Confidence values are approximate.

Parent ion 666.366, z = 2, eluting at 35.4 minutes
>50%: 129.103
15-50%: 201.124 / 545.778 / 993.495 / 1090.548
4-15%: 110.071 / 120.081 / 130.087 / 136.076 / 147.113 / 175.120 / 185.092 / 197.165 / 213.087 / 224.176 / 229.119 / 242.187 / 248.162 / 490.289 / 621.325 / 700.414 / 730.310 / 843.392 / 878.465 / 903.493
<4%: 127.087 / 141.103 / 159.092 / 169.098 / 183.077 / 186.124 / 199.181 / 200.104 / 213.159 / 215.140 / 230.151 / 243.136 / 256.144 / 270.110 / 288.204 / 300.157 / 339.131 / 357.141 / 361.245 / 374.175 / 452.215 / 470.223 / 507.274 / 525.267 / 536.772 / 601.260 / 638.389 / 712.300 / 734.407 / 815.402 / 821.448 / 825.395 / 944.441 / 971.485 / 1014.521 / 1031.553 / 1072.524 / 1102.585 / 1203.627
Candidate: KLPDGSLMEITK (firm)
Modifications: none | Calculated mass: 1330.7166 Da | Bond coverage: 11 of 11 | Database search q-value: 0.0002 | Residues whose order the peaks leave open: none
Identified fragments: 129.103 -> y1-H2O+; 1090.548 -> y10+; 545.778 -> y10++; 993.495 -> y9+; 878.465 -> y8+; 147.113 -> y1+; 248.162 -> y2+; 242.187 -> b2+; 130.087 -> y1-NH3+; 224.176 -> b2-H2O+; 621.325 -> y5+; 490.289 -> y4+; 734.407 -> y6+; 357.141 -> PDGS internal; 470.223 -> PDGSL internal; 1203.627 -> y11+; 1072.524 -> y10-H2O+; 270.110 -> PDG internal; 971.485 -> b9+; 230.151 -> y2-H2O+; 361.245 -> y3+; 536.772 -> y10-H2O++; 821.448 -> y7+; 374.175 -> LME internal

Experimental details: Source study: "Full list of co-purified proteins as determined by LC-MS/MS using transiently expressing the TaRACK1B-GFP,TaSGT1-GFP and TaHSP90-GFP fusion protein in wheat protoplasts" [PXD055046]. Taxon: Triticum aestivum. Enzyme used for proteolysis: trypsin. Spectra were acquired by HCD fragmentation.